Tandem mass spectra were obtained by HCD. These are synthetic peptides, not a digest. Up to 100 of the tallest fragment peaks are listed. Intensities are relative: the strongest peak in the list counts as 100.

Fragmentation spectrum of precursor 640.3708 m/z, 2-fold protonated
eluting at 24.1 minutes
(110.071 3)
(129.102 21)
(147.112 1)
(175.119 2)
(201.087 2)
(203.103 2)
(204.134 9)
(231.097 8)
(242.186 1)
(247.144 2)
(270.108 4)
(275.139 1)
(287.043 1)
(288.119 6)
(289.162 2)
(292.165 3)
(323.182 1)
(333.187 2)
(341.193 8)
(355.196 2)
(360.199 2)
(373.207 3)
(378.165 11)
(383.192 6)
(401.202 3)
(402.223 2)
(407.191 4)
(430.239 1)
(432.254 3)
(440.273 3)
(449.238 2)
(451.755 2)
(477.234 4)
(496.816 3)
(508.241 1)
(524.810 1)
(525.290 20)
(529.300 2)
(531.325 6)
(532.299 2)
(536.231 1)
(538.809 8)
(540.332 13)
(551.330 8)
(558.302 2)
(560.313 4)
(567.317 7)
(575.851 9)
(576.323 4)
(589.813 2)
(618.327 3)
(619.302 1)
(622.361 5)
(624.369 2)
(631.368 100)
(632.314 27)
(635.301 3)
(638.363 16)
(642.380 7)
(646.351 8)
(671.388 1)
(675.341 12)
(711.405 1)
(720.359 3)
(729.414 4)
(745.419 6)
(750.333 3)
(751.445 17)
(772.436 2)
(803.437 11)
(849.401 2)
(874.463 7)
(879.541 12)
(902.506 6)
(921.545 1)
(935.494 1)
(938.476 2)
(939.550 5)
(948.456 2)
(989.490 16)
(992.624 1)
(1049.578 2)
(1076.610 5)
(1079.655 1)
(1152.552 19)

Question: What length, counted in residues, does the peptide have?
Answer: Length: 12 residues.

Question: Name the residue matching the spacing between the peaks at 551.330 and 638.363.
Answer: The spacing comes out at 87.033. That corresponds to serine (S), residue mass 87.032.

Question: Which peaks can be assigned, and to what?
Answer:
147.11 → y1 +K
204.13 → y2 +G
341.19 → y3 +H
551.33 → y5 +PL
638.36 → y6 +S
751.45 → y7 +L
879.54 → y8 +K
440.27 → y8++
992.62 → y9 +I
496.82 → y9++
1079.66 → y10 +S
540.33 → y10++
575.85 → y11++ +A
201.09 → b2 +EA
288.12 → b3 +S
401.20 → b4 +I
529.30 → b5 +K
642.38 → b6 +L
729.41 → b7 +S
939.55 → b9 +PL
1076.61 → b10 +H
538.81 → b10++
567.32 → b11++ +G
129.10 → y1-H2O
323.18 → y3-H2O
531.33 → y10-H2O++
270.11 → b3-H2O
383.19 → b4-H2O
624.37 → b6-H2O
711.41 → b7-H2O
921.55 → b9-H2O
373.21 → a4
631.37 → precursor-H2O++
242.19 → internal-IK
110.07 → imm(H)

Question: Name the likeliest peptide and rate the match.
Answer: {"EASIKLSPLHGK": "confident"}

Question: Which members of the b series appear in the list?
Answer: b2, b3, b4, b5, b6, b7, b9, b10 and b11.

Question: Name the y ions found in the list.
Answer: y1, y2, y3, y5, y6, y7, y8, y9, y10 and y11.